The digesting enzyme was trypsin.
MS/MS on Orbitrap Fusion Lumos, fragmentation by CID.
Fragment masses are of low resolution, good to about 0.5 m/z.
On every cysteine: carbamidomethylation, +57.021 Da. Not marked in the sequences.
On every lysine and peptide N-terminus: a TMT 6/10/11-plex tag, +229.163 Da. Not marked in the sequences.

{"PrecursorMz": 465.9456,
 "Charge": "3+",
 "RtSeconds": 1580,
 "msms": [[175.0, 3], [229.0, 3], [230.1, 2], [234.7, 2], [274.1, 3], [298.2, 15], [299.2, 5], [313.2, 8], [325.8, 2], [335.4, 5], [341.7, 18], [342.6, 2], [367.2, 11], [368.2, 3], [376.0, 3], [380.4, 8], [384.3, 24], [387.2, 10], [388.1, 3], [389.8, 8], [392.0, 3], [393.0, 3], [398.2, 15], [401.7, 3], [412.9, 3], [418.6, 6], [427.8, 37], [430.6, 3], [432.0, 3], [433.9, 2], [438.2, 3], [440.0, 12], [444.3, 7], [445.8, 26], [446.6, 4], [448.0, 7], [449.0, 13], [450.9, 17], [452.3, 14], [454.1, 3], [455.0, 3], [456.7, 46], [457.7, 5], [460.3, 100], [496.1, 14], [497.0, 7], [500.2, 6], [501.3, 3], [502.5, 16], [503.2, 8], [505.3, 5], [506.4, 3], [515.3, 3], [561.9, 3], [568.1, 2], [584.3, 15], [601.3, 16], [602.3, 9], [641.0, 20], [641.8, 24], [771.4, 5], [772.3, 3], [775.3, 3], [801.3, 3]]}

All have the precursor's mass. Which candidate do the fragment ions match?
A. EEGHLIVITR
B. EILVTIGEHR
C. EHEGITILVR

C. b and y ions matched: 5 for A, 1 for B and 14 for C.

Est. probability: 0.99
Peak labels: {"y1": 175.0, "y2": 274.1, "b3^2": 313.2, "b4^2": 341.7, "y3": 387.2, "y3 M+1": 388.1, "b5^2": 398.2, "b6^2": 449.0, "y8^2": 450.9, "precursor-18^3": 460.3, "b2": 496.1, "y4": 500.2, "b7^2": 505.3, "y5-17": 584.3, "y5": 601.3, "y7": 771.4, "y7 M+1": 772.3}